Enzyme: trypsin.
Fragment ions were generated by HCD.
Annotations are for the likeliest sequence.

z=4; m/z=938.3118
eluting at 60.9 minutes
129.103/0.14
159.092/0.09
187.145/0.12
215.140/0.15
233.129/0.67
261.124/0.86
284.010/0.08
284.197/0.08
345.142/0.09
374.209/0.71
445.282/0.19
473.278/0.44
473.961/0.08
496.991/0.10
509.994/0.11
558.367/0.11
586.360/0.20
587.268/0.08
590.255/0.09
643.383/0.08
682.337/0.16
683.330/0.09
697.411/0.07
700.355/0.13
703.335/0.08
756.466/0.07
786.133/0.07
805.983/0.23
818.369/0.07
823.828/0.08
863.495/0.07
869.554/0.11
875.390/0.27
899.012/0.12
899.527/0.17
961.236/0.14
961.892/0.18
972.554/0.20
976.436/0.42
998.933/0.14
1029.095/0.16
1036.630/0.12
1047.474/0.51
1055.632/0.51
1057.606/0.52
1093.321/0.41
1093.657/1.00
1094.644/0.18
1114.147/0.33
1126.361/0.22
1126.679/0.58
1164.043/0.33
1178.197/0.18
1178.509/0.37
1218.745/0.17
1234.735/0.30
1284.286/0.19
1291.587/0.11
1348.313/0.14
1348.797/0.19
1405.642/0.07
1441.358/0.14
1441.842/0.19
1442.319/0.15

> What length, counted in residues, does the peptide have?
It has 33 residues.

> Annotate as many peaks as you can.
805.983 is y14++; 863.495 is y15++ +D; 899.012 is y16++ +A; 972.554 is y17++ +F; 1029.095 is y18++ +L; 1057.606 is y19++ +G; 1114.147 is y20++ +I; 1178.197 is y21++ +K; 1234.735 is y22++ +I; 1284.286 is y23++ +V; 1348.313 is y24++ +Q; 1441.358 is y25++ +W; 961.236 is y25+++; 998.933 is y26+++ +L; 1036.630 is y27+++ +L; 1093.321 is y29+++ +LG; 1126.361 is y30+++ +V; 1164.043 is y31+++ +L; 261.124 is b2 +PY; 374.209 is b3 +L; 473.278 is b4 +V; 586.360 is b5 +L; 643.383 is b6 +G; 756.466 is b7 +L; 869.554 is b8 +L; 1055.632 is b9 +W; 1093.657 is b29+++; 233.129 is a2; 445.282 is a4; 558.367 is a5; 284.197 is LGL internal; 159.092 is Imm-W

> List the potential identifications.
1) PYLVLGLLWQVIKIGLFADIELSRNEALIALLR 0.99

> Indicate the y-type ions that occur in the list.
y14, y15, y16, y17, y18, y19, y20, y21, y22, y23, y24, y25, y26, y27, y29, y30 and y31.

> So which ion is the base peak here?
The ion observed at m/z 1093.657 is b29+++. It represents the first 29 residues (PYLVLGLLWQVIKIGLFADIELSRNEALI), charge 3+.

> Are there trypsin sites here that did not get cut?
The sequence shows 2: after K13 and R24.

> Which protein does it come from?
Plastin-2 (LCP1, P13796), residues 221 to 253.